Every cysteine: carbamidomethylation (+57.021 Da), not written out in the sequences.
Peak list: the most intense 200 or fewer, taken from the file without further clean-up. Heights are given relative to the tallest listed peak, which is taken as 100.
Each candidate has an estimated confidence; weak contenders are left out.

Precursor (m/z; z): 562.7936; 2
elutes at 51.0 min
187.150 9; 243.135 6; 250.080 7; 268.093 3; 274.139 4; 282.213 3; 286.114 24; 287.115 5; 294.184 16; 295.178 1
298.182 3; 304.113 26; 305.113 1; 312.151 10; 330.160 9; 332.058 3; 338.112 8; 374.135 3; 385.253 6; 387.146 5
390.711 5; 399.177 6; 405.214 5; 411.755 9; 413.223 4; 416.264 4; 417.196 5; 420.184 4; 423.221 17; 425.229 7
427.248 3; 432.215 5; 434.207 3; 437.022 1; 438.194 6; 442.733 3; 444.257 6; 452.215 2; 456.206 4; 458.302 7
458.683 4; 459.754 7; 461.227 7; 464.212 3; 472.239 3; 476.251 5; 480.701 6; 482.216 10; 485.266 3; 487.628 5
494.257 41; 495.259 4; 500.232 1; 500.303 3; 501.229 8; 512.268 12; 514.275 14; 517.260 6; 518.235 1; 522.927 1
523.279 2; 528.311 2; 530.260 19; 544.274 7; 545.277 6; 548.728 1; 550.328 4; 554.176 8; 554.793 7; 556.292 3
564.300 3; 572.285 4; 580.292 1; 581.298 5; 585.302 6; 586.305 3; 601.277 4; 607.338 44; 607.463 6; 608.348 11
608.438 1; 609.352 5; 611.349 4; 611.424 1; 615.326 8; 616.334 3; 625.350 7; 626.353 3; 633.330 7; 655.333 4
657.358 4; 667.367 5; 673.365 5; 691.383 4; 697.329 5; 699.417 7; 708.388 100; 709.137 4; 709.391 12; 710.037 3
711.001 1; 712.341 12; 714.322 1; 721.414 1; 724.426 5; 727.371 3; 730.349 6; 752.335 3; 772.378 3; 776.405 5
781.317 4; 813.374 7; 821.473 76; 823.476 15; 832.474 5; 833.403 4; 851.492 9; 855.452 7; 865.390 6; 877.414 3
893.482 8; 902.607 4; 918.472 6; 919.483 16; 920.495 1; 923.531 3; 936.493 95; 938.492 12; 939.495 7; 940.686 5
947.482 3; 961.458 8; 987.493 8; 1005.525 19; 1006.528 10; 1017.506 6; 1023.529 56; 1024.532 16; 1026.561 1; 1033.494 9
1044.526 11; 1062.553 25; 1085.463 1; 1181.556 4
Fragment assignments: y2 +FK 294.184, y3 +E 423.221, y4 +A 494.257, y5 +L 607.338, y6 +T 708.388, y7 +I 821.473, y8 +D 936.493, y9 +S 1023.529, y9(2+) 512.268, b3 +TSD 304.113, b4 +I 417.196, y3-18 405.214, y4-18 476.251, y9-18 1005.525, b5-18 500.232, b3+i 305.113, y4+i 495.259, y6+i 709.391, y9-18+i 1006.528, y9+i 1024.532
Proposed sequence: TSDITLAEFK
Confidence: 0.99
Modifications: none; Monoisotopic mass: 1123.5761 Da; Matched intensity: 45%; Cleavages seen: 8 of 9; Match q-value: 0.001; Measured neutral mass: 1123.573 Da; Cleavage: one end was not made by the enzyme; Residues whose order the peaks leave open: F9-K10

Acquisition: Enzyme: trypsin. Instrument: timsTOF Pro.